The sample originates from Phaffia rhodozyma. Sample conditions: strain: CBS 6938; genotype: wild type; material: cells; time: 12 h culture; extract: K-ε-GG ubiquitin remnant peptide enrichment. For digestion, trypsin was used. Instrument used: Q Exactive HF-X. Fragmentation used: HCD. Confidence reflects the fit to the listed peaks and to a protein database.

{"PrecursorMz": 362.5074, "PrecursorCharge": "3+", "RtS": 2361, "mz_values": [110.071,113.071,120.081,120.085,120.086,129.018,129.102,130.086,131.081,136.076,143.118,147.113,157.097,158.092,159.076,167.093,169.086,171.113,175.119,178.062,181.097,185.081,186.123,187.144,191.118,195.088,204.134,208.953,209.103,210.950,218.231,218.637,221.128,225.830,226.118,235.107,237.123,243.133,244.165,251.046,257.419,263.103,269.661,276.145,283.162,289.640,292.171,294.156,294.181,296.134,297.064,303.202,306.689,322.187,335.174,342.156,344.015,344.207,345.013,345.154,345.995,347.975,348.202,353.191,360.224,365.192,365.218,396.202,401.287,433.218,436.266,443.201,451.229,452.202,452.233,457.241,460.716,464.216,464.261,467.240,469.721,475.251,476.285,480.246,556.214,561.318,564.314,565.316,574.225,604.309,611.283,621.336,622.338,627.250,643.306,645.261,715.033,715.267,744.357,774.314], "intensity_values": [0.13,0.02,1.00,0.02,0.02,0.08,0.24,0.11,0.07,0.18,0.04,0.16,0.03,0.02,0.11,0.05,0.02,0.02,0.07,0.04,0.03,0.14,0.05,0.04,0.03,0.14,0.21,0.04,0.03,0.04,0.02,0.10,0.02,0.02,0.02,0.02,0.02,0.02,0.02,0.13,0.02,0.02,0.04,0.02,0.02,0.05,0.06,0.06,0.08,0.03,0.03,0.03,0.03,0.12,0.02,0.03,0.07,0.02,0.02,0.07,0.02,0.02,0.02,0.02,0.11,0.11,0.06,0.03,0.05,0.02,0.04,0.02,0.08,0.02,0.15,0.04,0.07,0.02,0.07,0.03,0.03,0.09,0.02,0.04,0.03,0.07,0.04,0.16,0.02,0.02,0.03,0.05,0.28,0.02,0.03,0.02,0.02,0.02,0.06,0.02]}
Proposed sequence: FGHTYDAFK [99%]
Modifications: none
Precursor mass error: +2.4 ppm
Share of listed intensity explained: 36%
Bonds covered: 7 of 8
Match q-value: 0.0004
Protein: Eukaryotic translation initiation factor 2 subunit alpha (A0A0F7SP08)
Location: 133-141
Residues the ladder does not order: G2-H3
Explained peaks:
mz,ion
147.113,y1
294.181,y2
365.218,y3
480.246,y4
643.306,y5
744.357,y6
469.721,y8²⁺
342.156,b3
443.201,b4
129.102,y1-H2O
130.086,y1-NH3
460.716,y8-H2O²⁺
774.314,b7-H2O
296.134,internal GHT
110.071,imm H
120.081,imm F
136.076,imm Y